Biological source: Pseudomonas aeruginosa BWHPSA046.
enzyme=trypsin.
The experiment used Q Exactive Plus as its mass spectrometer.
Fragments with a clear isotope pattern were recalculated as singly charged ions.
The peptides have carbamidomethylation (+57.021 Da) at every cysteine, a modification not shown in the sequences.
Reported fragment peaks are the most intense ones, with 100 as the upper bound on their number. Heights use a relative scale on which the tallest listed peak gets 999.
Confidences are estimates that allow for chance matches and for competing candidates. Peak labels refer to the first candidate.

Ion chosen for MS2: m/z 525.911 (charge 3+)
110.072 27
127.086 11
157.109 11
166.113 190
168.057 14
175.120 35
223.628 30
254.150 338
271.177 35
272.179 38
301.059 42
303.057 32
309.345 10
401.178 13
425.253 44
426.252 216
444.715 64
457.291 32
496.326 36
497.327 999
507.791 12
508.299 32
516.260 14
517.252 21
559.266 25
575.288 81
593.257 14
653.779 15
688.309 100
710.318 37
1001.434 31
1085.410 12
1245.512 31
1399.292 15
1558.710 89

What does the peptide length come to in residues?
Peptide length = 12 residues.

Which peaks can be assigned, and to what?
175.120 [y1], 166.113 [y2^2+], 223.628 [y3^2+], 575.288 [y4], 444.715 [y7^2+], 653.779 [y10^2+], 710.318 [y11^2+], 559.266 [b4], 688.309 [b5], 1001.434 [b8], 1245.512 [b10], 157.109 [y1-H2O], 127.086 [b2-NH3^2+], 401.178 [int EDR]

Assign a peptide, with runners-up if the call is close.
1) RICEEPTDEDRR, probability 0.99

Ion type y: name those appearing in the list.
y1, y2, y3, y4, y7, y10 and y11.

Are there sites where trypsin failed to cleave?
The missed-cleavage count is 2, with no cut after R1 and R11.

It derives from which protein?
SpoVR family protein (ALP65_04367, A0A3M5EA71), residues 429 to 440 (shared; other genes: 3).

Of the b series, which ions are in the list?
b4, b5, b8 and b10.